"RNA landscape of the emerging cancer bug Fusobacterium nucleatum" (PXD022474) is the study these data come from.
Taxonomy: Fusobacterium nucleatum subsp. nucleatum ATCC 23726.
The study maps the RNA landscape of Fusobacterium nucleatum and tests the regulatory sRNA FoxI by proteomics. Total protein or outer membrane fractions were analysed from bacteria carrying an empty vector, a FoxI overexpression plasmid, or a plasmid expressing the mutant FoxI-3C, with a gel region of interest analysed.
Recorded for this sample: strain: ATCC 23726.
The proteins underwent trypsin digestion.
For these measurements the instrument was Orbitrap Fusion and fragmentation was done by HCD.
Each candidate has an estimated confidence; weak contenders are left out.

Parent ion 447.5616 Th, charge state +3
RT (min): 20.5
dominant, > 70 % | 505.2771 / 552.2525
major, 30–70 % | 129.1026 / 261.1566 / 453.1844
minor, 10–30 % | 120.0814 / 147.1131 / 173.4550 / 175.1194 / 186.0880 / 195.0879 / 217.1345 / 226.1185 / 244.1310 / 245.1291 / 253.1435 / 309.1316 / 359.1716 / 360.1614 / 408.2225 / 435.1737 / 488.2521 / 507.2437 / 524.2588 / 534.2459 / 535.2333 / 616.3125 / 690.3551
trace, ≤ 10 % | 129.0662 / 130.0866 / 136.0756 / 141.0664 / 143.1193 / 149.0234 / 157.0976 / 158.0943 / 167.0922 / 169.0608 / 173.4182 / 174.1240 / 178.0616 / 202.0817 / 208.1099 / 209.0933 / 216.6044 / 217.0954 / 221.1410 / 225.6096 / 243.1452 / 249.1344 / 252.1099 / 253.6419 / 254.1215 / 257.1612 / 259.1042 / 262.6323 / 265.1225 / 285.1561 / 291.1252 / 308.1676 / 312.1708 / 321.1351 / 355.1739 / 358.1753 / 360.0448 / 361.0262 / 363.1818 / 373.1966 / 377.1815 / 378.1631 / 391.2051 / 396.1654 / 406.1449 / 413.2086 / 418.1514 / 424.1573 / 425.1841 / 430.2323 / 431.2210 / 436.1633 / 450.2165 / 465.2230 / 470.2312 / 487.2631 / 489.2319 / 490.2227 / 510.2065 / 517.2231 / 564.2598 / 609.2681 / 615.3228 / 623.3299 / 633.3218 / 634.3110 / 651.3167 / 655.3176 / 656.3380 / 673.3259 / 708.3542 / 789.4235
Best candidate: GHNSGVVGQPFNK
Estimated probability: 0.99
Modified residues: none
Elemental formula: C58H89N19O18
Mass error: -0.2 ppm
Bond coverage: 11 of 12
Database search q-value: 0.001
Species: Fusobacterium nucleatum
Residues whose order the peaks leave open: G1-H2
Ions assigned: 120.0814 is imm. F, 129.1026 is y(1)-H2O, 130.0866 is y(1)-NH3, 147.1131 is y(1), 157.0976 is internal GV, 158.0943 is internal GQ-CO, 167.0922 is a(2), 186.0880 is internal GQ, 195.0879 is b(2), 202.0817 is internal NS, 217.1345 is internal PF-CO, 226.1185 is internal QP, 243.1452 is y(2)-H2O, 244.1310 is y(2)-NH3, 245.1291 is internal PF, 252.1099 is internal HN, 253.1435 is y(4) 2+, 259.1042 is internal NSG, 261.1566 is y(2), 285.1561 is internal VGQ, 291.1252 is b(3)-H2O, 309.1316 is b(3), 358.1753 is internal NSGV, 359.1716 is internal PFN, 391.2051 is y(3)-NH3, 396.1654 is b(4), 408.2225 is y(3), 435.1737 is b(5)-H2O, 436.1633 is b(5)-NH3, 453.1844 is b(5), 487.2631 is y(4)-H2O, 488.2521 is y(4)-NH3, 505.2771 is y(4), 524.2588 is a(6), 534.2459 is b(6)-H2O, 535.2333 is b(6)-NH3, 552.2525 is b(6), 616.3125 is y(5)-NH3, 623.3299 is a(7), 633.3218 is b(7)-H2O, 651.3167 is b(7), 673.3259 is y(6)-NH3, 690.3551 is y(6), 708.3542 is b(8), 789.4235 is y(7)